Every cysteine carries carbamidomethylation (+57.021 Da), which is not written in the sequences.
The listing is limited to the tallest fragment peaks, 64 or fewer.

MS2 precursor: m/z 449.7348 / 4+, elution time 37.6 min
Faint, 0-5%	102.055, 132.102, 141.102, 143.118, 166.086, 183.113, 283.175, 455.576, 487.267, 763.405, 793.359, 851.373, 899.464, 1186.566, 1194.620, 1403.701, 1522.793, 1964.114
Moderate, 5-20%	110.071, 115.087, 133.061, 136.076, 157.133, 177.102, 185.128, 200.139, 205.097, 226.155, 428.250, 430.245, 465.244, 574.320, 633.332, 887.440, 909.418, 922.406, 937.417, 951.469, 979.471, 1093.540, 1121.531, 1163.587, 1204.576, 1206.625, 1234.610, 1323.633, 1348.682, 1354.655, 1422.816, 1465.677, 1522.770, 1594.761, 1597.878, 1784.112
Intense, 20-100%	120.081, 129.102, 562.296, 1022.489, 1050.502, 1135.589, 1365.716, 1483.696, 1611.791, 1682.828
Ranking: {"IAKECERYLAPKGFGG": "99%"}
Chemical formula: C80H126N22O23S
Calculated monoisotopic mass: 1794.9087 Da
Backbone bonds with an ion: 12 of 15
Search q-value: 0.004
Neutral mass: 1794.910 Da
Order not shown by the fragments: E6-R7, G13-F14
Fragment annotation:
- 562.296: y6+
- 1483.696: y13+
- 1682.828: y15+
- 1050.502: b8+
- 120.081: Imm-F
- 1135.589: a9+
- 1611.791: y14+
- 226.155: int(PK)
- 136.076: Imm-Y
- 1354.655: y12+
- 177.102: int(GF-CO)
- 1234.610: b10+
- 157.133: a2+
- 1594.761: y14-NH3+
- 1163.587: b9+
- 133.061: y2+
- 465.244: y5+
- 200.139: int(AK)
- 1206.625: a10+
- 205.097: int(GF)
- 1465.677: y13-H2O+
- 633.332: y7+
- 887.440: b7+
- 185.128: b2+
- 430.245: int(PKGF)
- 1194.620: y11+
- 487.267: b12+++
- 283.175: int(PKG)
- 102.055: Imm-E

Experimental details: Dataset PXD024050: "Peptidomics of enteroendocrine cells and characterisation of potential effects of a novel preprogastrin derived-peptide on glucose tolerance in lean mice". Sample species: Mus musculus. Proteolytic digestion was not part of the sample preparation. Instrument | Q Exactive.